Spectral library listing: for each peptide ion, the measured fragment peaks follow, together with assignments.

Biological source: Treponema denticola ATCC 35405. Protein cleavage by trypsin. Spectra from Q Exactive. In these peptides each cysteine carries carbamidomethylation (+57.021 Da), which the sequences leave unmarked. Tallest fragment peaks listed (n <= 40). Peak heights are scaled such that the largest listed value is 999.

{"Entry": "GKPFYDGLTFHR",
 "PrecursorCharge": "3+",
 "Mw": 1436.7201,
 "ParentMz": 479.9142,
 "peakList": [[120.081,307,"Imm-F"],[129.102,999],[130.086,40],[136.076,228,"Imm-Y"],[139.086,34],[141.102,48],[143.118,28],[147.113,58],[155.093,21],[158.092,32,"y1-NH3"],[169.097,77,"b2-NH3"],[175.119,222,"y1"],[186.124,138,"b2"],[217.134,370,"internal PF-CO"],[221.128,34],[245.128,154,"internal PF"],[251.103,20,"internal YD-CO"],[252.146,40],[279.099,22,"internal YD"],[283.144,60],[285.134,36,"internal FH"],[295.151,61,"y2-NH3"],[312.178,101,"y2"],[336.121,21,"internal YDG"],[386.183,19,"internal TFH"],[408.194,18,"internal PFY"],[442.222,20,"y3-NH3"],[459.246,125,"y3"],[523.216,46,"internal PFYD"],[543.271,21,"y4-NH3"],[560.294,176,"y4"],[665.334,26],[673.380,21,"y5"],[712.394,20,"y6-H2O"],[713.378,28,"y6-NH3"],[730.399,197,"y6"],[845.428,125,"y7"],[846.419,32],[1008.491,138,"y8"],[1155.558,52,"y9"]]}
Match confidence: near certain

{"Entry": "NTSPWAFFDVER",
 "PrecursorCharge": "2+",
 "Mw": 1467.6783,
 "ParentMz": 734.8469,
 "peakList": [[120.081,931,"Imm-F"],[125.071,211],[129.102,710],[130.086,152],[136.076,999],[147.113,290],[157.097,316,"internal SP-CO"],[159.092,368,"Imm-W"],[171.076,167],[175.119,483,"y1"],[185.092,311,"internal SP"],[188.103,153,"a2"],[198.087,193,"b2-H2O"],[199.071,429,"b2-NH3"],[213.087,241],[216.098,762,"b2"],[217.137,347],[243.115,234],[256.147,277,"internal PW-CO"],[260.197,387],[267.150,268,"internal FF-CO"],[284.137,279,"internal PW"],[288.138,326],[295.145,150,"internal FF"],[300.154,182],[312.155,321],[331.198,157],[355.174,204,"internal PWA"],[403.230,485,"y3"],[428.250,600],[490.250,157],[616.365,228],[665.325,251,"y5"],[729.460,161],[812.395,496,"y6"],[883.430,680,"y7"],[1067.528,149],[1069.510,411,"y8"],[1166.561,673,"y9"],[1253.592,158,"y10"]]}
Match confidence: near certain

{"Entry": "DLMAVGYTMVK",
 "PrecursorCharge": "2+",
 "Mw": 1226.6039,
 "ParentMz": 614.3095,
 "peakList": [[120.081,365],[129.102,375,"y1-H2O"],[130.086,154,"y1-NH3"],[136.076,456,"Imm-Y"],[143.118,62],[147.113,243,"y1"],[157.134,60],[159.092,75],[169.134,92],[173.128,696],[175.090,70,"internal MA-CO"],[175.119,92],[181.097,63],[183.113,93],[185.165,110],[199.107,70],[201.123,999,"a2"],[203.085,91,"internal MA"],[204.135,74],[229.118,463,"b2"],[233.094,64,"internal TM"],[246.181,103,"y2"],[258.145,89],[280.165,108],[286.140,78],[298.177,167],[304.129,90,"internal GYT-H2O"],[310.176,84],[317.217,80],[322.139,162,"internal GYT"],[360.158,159,"b3"],[377.223,90,"y3"],[407.192,72],[423.260,71],[435.168,66],[478.269,109,"y4"],[506.261,73],[698.353,182,"y6"],[797.422,136,"y7"],[868.462,97,"y8"]]}
Match confidence: near certain